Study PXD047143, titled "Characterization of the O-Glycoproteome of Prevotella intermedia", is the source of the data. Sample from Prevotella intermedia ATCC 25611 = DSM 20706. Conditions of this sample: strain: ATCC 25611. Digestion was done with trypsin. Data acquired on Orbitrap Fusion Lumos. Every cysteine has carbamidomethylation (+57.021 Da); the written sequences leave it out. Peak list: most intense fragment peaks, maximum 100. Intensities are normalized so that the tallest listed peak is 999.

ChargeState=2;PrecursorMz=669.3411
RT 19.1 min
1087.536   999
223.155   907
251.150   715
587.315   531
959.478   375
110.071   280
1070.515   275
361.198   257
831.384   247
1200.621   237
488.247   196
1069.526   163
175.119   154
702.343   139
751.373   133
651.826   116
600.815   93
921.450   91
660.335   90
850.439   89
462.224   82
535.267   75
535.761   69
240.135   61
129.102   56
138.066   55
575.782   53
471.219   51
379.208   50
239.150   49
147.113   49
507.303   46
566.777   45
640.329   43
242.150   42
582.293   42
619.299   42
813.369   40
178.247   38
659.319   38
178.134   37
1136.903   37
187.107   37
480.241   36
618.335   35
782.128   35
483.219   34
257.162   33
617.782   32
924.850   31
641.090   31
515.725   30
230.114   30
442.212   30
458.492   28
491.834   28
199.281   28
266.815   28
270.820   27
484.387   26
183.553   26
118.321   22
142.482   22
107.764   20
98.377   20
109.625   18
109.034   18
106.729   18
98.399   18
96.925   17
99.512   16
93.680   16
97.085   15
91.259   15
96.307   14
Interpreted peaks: y(9) 1087.54; a(2) 223.16; b(2) 251.15; y(5) 587.32; y(8) 959.48; immonium H 110.07; y(9)-NH3 1070.52; b(3)-H2O 361.20; y(7) 831.38; y(10) 1200.62; y(4) 488.25; y(9)-H2O 1069.53; y(1) 175.12; y(6) 702.34; b(6) 751.37; y(10)++ 600.82; prec-H2O++ 660.34; b(7) 850.44; y(9)-H2O++ 535.27; y(9)-NH3++ 535.76; y(4)-NH3 471.22; b(3) 379.21; b(4) 507.30; internal-IQ 242.15; b(10)++ 582.29; y(7)-H2O 813.37; y(8)++ 480.24; b(5)-H2O 618.34; internal-QK 257.16
Sequence: HIQKEDVPSER
Reliability: 99%
Modified residues: none
Formula: C56H92N18O20
Theoretical neutral mass: 1336.6735 Da
Error: -4.4 ppm
Cleavages seen: 8 of 10
Taxon: Bos taurus